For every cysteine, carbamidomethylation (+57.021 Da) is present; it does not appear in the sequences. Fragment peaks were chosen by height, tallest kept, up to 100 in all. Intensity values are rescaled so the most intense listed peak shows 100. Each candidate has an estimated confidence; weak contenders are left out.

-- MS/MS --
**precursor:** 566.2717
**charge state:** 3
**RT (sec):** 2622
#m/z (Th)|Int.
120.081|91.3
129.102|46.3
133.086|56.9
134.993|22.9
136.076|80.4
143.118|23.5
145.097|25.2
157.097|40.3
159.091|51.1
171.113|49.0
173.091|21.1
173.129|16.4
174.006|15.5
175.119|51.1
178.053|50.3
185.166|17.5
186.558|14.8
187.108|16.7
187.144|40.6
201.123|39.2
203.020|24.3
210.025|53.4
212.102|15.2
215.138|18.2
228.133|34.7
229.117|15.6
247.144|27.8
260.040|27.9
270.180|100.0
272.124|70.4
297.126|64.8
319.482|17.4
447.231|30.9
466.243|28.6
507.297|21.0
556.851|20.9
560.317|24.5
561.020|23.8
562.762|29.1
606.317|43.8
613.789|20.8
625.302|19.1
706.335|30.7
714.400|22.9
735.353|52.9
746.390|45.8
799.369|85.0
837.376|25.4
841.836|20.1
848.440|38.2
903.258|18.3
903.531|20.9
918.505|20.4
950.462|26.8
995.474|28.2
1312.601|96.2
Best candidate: VGDLSTEM[+15.9949]IEHFFR (0.99)
Mods: oxidation on M8 | Monoisotopic mass: 1695.7927 Da | Precursor error: +0.4 ppm | Share of listed intensity explained: 33% | Neutral mass: 1695.793 Da | Order not fixed by the main ion series: S5-T6, H11-F13
Fragment ions: 120.081 F immonium | 129.102 a2 | 157.097 b2 | 175.119 y1 | 272.124 b3 | 562.762 y8(2+) | 606.317 y4 | 735.353 y5 | 799.369 y13(2+) | 848.440 y6 | 995.474 y7 | 1312.601 y10

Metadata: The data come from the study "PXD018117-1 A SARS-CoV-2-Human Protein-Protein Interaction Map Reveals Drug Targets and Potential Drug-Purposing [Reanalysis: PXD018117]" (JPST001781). The protease used was trypsin. Analysis was carried out on Q Exactive Plus.